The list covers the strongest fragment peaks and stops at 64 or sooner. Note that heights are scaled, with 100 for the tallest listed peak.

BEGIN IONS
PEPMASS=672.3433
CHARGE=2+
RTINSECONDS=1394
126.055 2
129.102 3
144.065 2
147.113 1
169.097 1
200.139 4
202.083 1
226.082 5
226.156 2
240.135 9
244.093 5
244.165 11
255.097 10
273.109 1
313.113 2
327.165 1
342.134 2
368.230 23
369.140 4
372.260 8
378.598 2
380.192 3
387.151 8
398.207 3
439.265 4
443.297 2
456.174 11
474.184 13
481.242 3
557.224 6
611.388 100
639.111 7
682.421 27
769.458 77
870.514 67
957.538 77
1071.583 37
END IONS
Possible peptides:
* [Acetyl]-TENSTSAPAAKPK (prob. 0.99)
Elemental formula: C56H94N16O22 | Cleavages seen: 11 of 12 | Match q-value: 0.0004 | Observed mass: 1342.672 Da | Residues whose order the peaks leave open: P8-A9
Peak annotations:
129.10 → y1-H2O
144.07 → b1
147.11 → y1
169.10 → int AP
200.14 → int AK
202.08 → int NS
226.08 → int EN-H2O
226.16 → y2-H2O
240.14 → int APA
244.09 → int EN
244.17 → y2
255.10 → b2-H2O
273.11 → b2
327.17 → int SAPA
368.23 → int PAAK
369.14 → b3-H2O
372.26 → y3
387.15 → b3
443.30 → y4
456.17 → b4-H2O
474.18 → b4
557.22 → b5-H2O
611.39 → y6
682.42 → y7
769.46 → y8
870.51 → y9
957.54 → y10
1071.58 → y11

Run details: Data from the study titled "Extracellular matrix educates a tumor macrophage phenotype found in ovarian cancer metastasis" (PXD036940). Sample species: Homo sapiens. Recorded for this sample: clinical group: ovarian cancer metastasis; extract: ECM enrichment, urea solubilization, trypsin digest. The proteins underwent trypsin digestion. Data were collected on Q Exactive.